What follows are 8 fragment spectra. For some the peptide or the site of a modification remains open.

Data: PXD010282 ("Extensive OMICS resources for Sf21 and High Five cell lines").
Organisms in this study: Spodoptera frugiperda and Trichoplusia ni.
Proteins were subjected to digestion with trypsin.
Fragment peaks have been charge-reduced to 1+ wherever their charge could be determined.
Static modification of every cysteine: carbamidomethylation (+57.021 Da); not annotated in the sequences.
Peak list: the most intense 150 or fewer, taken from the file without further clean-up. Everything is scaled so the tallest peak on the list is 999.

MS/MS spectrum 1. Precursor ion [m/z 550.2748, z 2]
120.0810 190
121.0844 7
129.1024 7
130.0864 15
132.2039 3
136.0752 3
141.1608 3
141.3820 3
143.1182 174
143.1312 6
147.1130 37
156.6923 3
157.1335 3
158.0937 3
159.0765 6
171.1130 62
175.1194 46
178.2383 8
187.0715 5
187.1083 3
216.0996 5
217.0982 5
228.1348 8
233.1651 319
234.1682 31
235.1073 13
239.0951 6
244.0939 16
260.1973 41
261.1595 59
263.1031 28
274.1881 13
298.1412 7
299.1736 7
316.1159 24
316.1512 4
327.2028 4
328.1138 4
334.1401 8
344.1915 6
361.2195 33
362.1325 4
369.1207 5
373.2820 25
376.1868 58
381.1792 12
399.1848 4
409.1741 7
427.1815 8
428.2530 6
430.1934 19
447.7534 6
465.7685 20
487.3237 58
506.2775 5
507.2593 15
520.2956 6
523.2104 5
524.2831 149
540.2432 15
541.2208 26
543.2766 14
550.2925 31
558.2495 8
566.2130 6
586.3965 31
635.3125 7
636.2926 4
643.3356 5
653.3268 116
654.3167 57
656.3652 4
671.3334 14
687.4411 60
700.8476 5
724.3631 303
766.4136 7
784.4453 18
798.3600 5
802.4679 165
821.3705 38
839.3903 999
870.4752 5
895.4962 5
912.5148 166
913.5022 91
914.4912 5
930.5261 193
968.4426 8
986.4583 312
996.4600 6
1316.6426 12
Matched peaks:
120.0810	immonium F
121.0844	immonium F isotope
136.0752	immonium Y
158.0937	y1-NH3
159.0765	internal DA-CO
175.1194	y1
187.0715	internal DA
187.1083	internal SV
233.1651	a2
234.1682	a2 isotope
235.1073	internal FD-CO
261.1595	b2
263.1031	internal FD
274.1881	y2
316.1159	internal DAE
334.1401	internal FDA
344.1915	y3-NH3
361.2195	y3
376.1868	b3
506.2775	y4-H2O
507.2593	y4-NH3
524.2831	y4
635.3125	y5-H2O
653.3268	y5
724.3631	y6
839.3903	y7
968.4426	y8-H2O
986.4583	y8
Potential peptides:
1. LFDAEYSVR (99%)
PTMs: none | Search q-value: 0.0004 | Measured neutral mass: 1098.535 Da

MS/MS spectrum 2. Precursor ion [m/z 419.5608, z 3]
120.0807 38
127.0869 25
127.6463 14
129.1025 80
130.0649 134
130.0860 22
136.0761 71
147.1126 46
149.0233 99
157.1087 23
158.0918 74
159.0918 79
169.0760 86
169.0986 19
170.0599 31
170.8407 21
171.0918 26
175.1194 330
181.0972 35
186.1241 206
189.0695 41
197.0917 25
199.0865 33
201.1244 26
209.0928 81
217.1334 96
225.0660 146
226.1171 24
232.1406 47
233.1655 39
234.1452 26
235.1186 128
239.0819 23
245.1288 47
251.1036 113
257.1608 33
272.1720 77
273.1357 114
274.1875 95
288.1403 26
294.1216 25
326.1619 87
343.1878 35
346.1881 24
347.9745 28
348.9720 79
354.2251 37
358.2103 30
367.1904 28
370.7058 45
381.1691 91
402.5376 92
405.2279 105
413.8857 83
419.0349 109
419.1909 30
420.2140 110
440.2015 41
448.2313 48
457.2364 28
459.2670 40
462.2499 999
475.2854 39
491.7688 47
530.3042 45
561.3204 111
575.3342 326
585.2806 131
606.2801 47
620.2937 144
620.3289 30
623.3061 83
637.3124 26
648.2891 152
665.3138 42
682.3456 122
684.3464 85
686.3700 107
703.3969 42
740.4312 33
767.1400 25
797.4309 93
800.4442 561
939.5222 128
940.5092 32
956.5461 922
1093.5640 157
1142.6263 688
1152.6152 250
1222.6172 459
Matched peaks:
157.1087	y1-H2O
158.0918	y1-NH3
159.0918	immonium W
175.1194	y1
189.0695	internal GM
226.1171	internal PQ
257.1608	y2-NH3
273.1357	a2
274.1875	y2
288.1403	internal GMV
343.1878	internal WR
405.2279	y3
413.8857	prec-NH3³⁺
440.2015	b3-NH3
457.2364	b3
462.2499	y4
575.3342	y5
665.3138	b5-NH3
682.3456	b5
686.3700	y6-NH3
703.3969	y6
800.4442	y7
939.5222	y8-NH3
956.5461	y8
1142.6263	y9
Potential peptides:
1. NWRPQIGMVR (99%)
PTMs: none | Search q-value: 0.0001 | Measured neutral mass: 1255.661 Da

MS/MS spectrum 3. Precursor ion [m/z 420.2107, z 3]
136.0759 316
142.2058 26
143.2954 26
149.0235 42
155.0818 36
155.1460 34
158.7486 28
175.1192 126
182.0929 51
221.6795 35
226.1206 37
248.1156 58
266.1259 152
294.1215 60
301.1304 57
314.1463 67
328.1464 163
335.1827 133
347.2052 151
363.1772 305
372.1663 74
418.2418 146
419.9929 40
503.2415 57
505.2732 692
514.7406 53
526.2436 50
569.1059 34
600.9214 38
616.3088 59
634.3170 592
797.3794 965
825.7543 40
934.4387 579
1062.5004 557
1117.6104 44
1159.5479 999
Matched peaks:
136.0759	immonium Y
155.0818	internal PG
175.1192	y1
226.1206	internal PGA
266.1259	internal GAH
301.1304	internal HY
347.2052	y3
363.1772	internal PGAH
372.1663	internal AHY
418.2418	y4
503.2415	y9²⁺
505.2732	y5
526.2436	internal PGAHY
616.3088	y6-H2O
634.3170	y6
797.3794	y7
934.4387	y8
1062.5004	y10
1159.5479	y11
Potential peptides:
1. VPGAHYESAATR (99%)
PTMs: none | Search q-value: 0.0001 | Measured neutral mass: 1257.610 Da

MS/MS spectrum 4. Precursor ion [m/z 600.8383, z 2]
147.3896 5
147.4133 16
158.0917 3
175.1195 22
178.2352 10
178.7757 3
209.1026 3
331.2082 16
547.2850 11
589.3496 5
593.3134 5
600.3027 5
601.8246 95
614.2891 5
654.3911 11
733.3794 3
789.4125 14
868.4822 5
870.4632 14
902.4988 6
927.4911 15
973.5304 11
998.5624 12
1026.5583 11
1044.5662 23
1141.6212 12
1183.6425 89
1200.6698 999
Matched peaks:
158.0917	y1-NH3
175.1195	y1
331.2082	y3
547.2850	y5
654.3911	b6
789.4125	y7
870.4632	b8
902.4988	y8
927.4911	b9
973.5304	y9
998.5624	a10
1026.5583	b10
1044.5662	y10
1200.6698	prec
Potential peptides:
1. RAAILESEGVR (90%)
PTMs: none | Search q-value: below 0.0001 | Measured neutral mass: 1199.662 Da

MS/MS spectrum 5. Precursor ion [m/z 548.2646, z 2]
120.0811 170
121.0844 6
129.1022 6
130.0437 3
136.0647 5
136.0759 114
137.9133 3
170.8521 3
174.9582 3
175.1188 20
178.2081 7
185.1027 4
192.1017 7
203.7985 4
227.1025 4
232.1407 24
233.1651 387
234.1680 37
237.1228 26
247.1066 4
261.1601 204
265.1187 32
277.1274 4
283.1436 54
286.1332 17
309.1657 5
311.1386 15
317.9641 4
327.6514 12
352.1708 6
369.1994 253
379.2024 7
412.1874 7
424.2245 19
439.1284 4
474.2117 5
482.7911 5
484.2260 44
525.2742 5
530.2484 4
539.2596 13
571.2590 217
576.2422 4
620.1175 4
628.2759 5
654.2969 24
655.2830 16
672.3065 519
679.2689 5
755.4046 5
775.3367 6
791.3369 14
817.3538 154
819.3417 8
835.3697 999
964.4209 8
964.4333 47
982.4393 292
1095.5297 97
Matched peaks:
120.0811	immonium F
121.0844	immonium F isotope
136.0759	immonium Y
175.1188	y1
232.1407	y2
233.1651	a2
234.1680	a2 isotope
237.1228	internal YT-CO
247.1066	internal YT-H2O
261.1601	b2
265.1187	internal YT
277.1274	y5-H2O²⁺
283.1436	internal FY-CO
286.1332	y5²⁺
311.1386	internal FY
327.6514	y6-H2O²⁺
352.1708	y3-NH3
369.1994	y3
412.1874	internal FYT
424.2245	b3
484.2260	y4
525.2742	b4
539.2596	prec-H2O²⁺
571.2590	y5
654.2969	y6-H2O
655.2830	y6-NH3
672.3065	y6
817.3538	y7-H2O
835.3697	y7
964.4333	y8-H2O
982.4393	y8
1095.5297	prec
Potential peptides:
1. LFYTSDHGR (99%)
PTMs: none | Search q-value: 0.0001 | Measured neutral mass: 1094.515 Da

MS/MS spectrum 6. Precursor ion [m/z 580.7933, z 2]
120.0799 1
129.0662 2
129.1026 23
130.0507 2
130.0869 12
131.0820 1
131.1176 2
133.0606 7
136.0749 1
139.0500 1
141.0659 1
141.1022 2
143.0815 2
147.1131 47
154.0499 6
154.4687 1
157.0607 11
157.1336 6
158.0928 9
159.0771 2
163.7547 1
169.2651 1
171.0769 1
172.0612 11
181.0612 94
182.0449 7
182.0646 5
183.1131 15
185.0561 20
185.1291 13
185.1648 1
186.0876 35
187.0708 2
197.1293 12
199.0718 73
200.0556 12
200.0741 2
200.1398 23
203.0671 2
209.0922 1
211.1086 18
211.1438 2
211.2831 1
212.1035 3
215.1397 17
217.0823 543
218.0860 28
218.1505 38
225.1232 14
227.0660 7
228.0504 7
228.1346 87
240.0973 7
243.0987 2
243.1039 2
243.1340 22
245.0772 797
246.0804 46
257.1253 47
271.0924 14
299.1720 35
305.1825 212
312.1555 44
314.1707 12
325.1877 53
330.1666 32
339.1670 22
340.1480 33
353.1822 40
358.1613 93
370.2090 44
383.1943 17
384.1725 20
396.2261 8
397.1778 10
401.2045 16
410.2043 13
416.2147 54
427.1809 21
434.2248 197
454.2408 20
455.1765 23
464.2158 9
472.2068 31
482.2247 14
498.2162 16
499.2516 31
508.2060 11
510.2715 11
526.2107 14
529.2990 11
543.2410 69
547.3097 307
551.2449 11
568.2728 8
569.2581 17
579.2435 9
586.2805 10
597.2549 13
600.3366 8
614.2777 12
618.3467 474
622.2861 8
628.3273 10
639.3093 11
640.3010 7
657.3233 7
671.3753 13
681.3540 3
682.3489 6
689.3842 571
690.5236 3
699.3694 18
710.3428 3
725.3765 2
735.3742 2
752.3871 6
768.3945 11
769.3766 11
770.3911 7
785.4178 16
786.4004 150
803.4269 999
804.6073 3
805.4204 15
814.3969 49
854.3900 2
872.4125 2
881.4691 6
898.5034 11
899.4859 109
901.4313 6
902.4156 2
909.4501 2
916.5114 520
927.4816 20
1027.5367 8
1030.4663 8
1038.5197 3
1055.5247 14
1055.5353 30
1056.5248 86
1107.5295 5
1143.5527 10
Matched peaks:
129.1026	y1-H2O
130.0869	y1-NH3
131.0820	internal SA-CO
141.0659	internal SA-H2O
143.0815	internal AA
147.1131	y1
157.1336	internal AL-CO
158.0928	internal NA-CO
159.0771	internal SA
185.1291	internal AL
186.0876	internal NA
200.1398	y2-H2O
215.1397	internal EL-CO
217.0823	a2
218.0860	a2 isotope
218.1505	y2
225.1232	internal EL-H2O
227.0660	b2-H2O
228.1346	internal LN
243.1340	internal EL
245.0772	b2
246.0804	b2 isotope
257.1253	internal NAA
299.1720	internal LNA
305.1825	y3
314.1707	internal ALE
330.1666	a3
340.1480	b3-H2O
358.1613	b3
370.2090	internal LNAA
401.2045	internal ALES
416.2147	y4-H2O
434.2248	y4
455.1765	b4-NH3
472.2068	b4
526.2107	b5-NH3
529.2990	y5-H2O
543.2410	b5
547.3097	y5
586.2805	a6
597.2549	b6-NH3
600.3366	y6-H2O
614.2777	b6
618.3467	y6
671.3753	y7-H2O
689.3842	y7
710.3428	b7-NH3
785.4178	y8-H2O
786.4004	y8-NH3
803.4269	y8
898.5034	y9-H2O
899.4859	y9-NH3
916.5114	y9
1027.5367	y10-H2O
Potential peptides:
1. DELNAALESAK (99%)
PTMs: none | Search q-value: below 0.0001 | Measured neutral mass: 1159.572 Da

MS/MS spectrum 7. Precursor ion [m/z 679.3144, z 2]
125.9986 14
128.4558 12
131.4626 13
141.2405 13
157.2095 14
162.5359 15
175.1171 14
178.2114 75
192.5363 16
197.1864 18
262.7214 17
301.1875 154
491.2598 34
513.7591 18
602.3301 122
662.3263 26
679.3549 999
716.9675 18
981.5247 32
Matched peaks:
301.1875	y3
491.2598	y10²⁺
602.3301	y6
981.5247	y10
Potential peptides:
1. GDM[Oxidation]GPPGQPGFPGK (60%)
Measured neutral mass: 1356.614 Da

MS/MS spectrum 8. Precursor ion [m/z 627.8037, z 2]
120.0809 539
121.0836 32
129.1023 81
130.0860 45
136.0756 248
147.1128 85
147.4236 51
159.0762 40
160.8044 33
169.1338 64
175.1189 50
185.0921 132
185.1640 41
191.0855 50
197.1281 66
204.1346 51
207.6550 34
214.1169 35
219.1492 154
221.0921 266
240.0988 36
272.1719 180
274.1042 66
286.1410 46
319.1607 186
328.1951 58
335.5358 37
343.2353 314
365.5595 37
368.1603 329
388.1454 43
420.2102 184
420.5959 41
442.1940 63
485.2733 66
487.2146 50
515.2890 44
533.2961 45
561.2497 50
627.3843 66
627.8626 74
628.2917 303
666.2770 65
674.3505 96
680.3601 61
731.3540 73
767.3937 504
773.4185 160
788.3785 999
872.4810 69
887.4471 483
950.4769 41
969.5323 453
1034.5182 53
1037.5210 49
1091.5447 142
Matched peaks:
120.0809	immonium F
121.0836	immonium F isotope
129.1023	y1-H2O
130.0860	y1-NH3
136.0756	immonium Y
147.1128	y1
169.1338	internal PV-CO
197.1281	internal PV
221.0921	b2
274.1042	internal GSE
343.2353	y3
368.1603	b3
515.2890	y5
731.3540	y7
788.3785	y8
887.4471	y9
1034.5182	y10
1091.5447	y11
Potential peptides:
1. YGFVGSEGDPVK (99%)
PTMs: none | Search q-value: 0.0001 | Measured neutral mass: 1253.593 Da